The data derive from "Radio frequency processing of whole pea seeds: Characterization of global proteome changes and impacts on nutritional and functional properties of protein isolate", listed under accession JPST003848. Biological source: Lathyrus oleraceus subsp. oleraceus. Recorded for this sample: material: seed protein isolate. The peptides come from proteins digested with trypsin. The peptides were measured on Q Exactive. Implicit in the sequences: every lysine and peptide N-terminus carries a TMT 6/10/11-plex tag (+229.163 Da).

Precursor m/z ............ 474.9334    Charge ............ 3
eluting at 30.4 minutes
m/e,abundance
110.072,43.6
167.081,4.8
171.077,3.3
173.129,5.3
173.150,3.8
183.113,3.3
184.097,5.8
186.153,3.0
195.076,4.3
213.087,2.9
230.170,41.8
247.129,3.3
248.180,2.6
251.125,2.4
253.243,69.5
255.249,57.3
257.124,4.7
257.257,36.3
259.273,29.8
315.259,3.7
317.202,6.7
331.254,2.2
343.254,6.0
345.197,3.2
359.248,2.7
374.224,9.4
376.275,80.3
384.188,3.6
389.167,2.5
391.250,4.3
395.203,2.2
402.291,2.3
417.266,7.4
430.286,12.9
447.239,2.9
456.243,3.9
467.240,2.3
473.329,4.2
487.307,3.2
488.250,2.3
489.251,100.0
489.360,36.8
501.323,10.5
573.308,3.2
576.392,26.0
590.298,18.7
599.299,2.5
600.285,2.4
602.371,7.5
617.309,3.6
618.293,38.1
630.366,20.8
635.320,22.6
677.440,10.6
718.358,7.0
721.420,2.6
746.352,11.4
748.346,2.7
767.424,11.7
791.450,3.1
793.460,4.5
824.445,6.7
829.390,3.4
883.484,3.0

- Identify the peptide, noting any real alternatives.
  SGDEQTSLK
Reliability: confident

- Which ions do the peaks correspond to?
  {"b3": 489.251, "y1": 376.275, "tag ion": 230.170, "b4": 618.293, "y2": 489.360, "y3": 576.392, "a4": 590.298, "b5": 746.352, "y4": 677.440, "b2": 374.224, "a5": 718.358, "b1": 317.202, "b6-18": 829.390, "y1-17": 359.248, "b4-18": 600.285}

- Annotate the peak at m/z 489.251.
  That peak, m/z 489.251, is b3: the first 3 residues (SGD), charge 1+.

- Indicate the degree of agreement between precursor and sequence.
  The m/z should be 474.9329 in theory, so the error is +1.1 ppm.

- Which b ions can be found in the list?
  b1, b2, b3, b4 and b5.

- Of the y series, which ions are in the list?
  y1, y2, y3 and y4.